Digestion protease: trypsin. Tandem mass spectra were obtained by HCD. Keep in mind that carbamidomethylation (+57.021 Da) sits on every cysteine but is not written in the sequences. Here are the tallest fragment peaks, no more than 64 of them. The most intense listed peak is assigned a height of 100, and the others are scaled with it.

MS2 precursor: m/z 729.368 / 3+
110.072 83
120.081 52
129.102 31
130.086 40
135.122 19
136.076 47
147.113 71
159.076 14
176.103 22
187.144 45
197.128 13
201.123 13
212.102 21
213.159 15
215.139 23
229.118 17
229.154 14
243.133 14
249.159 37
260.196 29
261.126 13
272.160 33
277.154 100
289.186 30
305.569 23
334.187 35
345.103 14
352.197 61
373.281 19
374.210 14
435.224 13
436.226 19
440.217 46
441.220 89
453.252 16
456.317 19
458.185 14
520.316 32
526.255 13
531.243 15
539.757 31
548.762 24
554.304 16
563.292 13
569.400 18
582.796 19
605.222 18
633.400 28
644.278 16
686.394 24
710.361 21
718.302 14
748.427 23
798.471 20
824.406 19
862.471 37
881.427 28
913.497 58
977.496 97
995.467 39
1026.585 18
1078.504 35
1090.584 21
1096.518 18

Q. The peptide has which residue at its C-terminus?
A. K, lysine.

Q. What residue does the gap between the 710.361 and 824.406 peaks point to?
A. The gap amounts to 114.045; the matching residue is asparagine (N) at residue mass 114.043.

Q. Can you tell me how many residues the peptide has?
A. Peptide length = 19 residues.

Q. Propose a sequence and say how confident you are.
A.
1. ITHPNFNGNTLDNDIM(+15.99)LIK, firm, 99%

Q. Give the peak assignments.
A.
immonium H: 110.072
immonium F: 120.081
y1-H2O: 129.102
y1-NH3: 130.086
y1: 147.113
y3++: 187.144
b2-H2O: 197.128
int. LD-CO: 201.123
int. PN: 212.102
b2: 215.139
int. LD: 229.118
y2: 260.196
int. IM(+15.99): 261.126
b3-H2O: 334.187
int. DND: 345.103
b3: 352.197
y3: 373.281
int. IM(+15.99)L: 374.210
b8++: 441.220
y4-CH4SO: 456.317
int. LDND: 458.185
y4: 520.316
b10-H2O++: 539.757
b10++: 548.762
b5: 563.292
y5-CH4SO: 569.400
y5: 633.400
int. PNFNGN: 644.278
b6: 710.361
y6: 748.427
y7-CH4SO: 798.471
b7: 824.406
y7: 862.471
b8: 881.427
y8-CH4SO: 913.497
y8: 977.496
b9: 995.467
y9-CH4SO: 1026.585
b10-H2O: 1078.504
y9: 1090.584
b10: 1096.518